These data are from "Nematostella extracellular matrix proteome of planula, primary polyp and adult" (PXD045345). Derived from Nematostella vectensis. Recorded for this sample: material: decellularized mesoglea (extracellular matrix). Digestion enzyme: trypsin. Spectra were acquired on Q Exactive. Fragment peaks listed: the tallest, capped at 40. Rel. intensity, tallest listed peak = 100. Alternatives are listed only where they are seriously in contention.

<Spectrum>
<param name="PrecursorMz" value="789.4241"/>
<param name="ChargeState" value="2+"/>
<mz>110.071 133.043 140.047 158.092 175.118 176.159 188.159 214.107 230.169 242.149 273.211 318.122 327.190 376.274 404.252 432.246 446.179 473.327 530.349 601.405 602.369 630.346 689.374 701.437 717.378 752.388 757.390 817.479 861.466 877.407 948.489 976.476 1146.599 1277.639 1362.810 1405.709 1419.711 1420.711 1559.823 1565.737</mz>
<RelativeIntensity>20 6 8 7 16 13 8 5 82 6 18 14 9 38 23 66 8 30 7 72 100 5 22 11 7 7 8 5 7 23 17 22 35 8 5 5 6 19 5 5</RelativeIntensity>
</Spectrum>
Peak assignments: y(3) (602.37); tag ion (230.17); b(2) (432.25); y(1) (376.27); y(8) (1146.60); b(6) (877.41); a(2) (404.25); b(7) (976.48); a(1) (273.21); y(4) (701.44); y(9) (1277.64); y(5) (861.47); b(5) (717.38); imm C(cam) (133.04); b(4) (630.35)
Best hit: [TMT6plex]-AMPTSC[Carbamidomethyl]VPEK[TMT6plex]
ID confidence: 0.99
Modified residues: a TMT 6/10/11-plex tag on the N-terminus, carbamidomethylation on C6 and a TMT 6/10/11-plex tag on K10
Error: -1.4 ppm
Share of listed intensity explained: 58%
Bonds covered: 7 of 9
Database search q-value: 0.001
From protein: UMOD/GP2/OIT3-like D8C domain-containing protein (NEMVEDRAFT_v1g239786, A7RPI5)
Protein positions: 90-99